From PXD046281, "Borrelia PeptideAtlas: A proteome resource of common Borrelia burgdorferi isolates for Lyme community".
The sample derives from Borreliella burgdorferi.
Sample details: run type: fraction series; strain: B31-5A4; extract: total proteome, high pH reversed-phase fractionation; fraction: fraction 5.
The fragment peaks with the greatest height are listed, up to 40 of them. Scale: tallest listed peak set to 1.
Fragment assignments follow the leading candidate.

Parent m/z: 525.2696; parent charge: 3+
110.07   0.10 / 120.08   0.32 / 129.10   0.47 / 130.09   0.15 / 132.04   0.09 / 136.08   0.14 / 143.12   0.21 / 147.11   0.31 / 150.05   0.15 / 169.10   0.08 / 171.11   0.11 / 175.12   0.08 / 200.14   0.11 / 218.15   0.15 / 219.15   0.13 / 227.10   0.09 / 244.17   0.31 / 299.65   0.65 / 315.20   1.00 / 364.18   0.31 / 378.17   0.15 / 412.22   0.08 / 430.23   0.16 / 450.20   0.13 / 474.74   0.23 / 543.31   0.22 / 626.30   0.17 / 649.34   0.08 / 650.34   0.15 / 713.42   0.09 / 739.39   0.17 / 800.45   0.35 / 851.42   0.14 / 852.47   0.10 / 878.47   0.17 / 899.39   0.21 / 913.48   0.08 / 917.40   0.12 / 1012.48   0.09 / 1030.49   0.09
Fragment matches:
y1-18: 129.10
y1-17: 130.09
y1: 147.11
y2-18: 200.14
y2: 218.15
y3: 315.20
y4-18: 412.22
y4: 430.23
y5: 543.31
y7: 713.42
y8: 800.45
Assignment: WVN(+0.98)MIESGIIDPAK
How sure: 98%
PTMs: deamidation on N3 | Molecular formula: C71H112N16O22S | Monoisotopic mass: 1572.7858 Da | Explained intensity: 39% | Bonds covered: 7 of 13